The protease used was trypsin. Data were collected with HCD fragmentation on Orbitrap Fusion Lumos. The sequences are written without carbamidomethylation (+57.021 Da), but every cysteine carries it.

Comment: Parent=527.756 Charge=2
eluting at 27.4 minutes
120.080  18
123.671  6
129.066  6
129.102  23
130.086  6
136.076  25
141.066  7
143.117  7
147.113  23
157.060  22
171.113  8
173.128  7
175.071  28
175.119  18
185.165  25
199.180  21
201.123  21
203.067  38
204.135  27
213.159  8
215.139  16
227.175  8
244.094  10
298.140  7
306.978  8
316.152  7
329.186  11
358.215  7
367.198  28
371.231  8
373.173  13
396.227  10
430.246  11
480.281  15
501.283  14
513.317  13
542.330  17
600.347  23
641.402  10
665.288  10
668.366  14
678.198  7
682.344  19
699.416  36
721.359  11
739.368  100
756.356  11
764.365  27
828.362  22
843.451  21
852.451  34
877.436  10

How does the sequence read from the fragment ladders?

Precursor: m/z 527.756; charge: 2+; neutral mass: 1053.497 Da.

y ions read from the C-terminal end; the starting point is water plus a proton (19.018):
y1 147.113: +128.095 = K
y2 204.135: +57.022 = G
y3 367.198: +163.063 = Y
y4 480.281: +113.083 = L/I
y6 682.344: +202.063 = a gap consistent with A + M, or D + S
y7 739.368: +57.024 = G
y8 852.451: +113.083 = L/I
Mass difference, last y ion to MH+: 202.05 = a gap consistent with D + S

b series (read from the N-terminus; start 1.007, a proton):
b2 203.067: +202.060 = a gap consistent with A + M, or D + S
b3 316.152: +113.085 = L/I
b4 373.173: +57.021 = G

Partial sequence: <gap 202.060>LG<gap 202.063>LYGK. Read L as L or I.

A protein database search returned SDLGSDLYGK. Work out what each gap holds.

202.060: SD, 202.059 by calculation
202.063: SD, 202.059 by calculation
Its calculated mass is 1053.498 Da, and the precursor gives 1053.497.

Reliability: 0.99
Ions assigned:
mz,ion
129.102,y1-H2O
130.086,y1-NH3
136.076,imm(Y)
143.117,int LG-CO
147.113,y1
171.113,int LG
175.071,a2
203.067,b2
204.135,y2
298.140,b3-H2O
316.152,b3
367.198,y3
373.173,b4
480.281,y4
682.344,y6
721.359,y7-H2O
739.368,y7
852.451,y8
Apparently also in the isolation window: GADIVVATPGR, charge 2, m/z 528.30; its peaks: b2 129.066, y1 175.119, b3 244.094, y5 501.283, y6 600.347, y7 699.416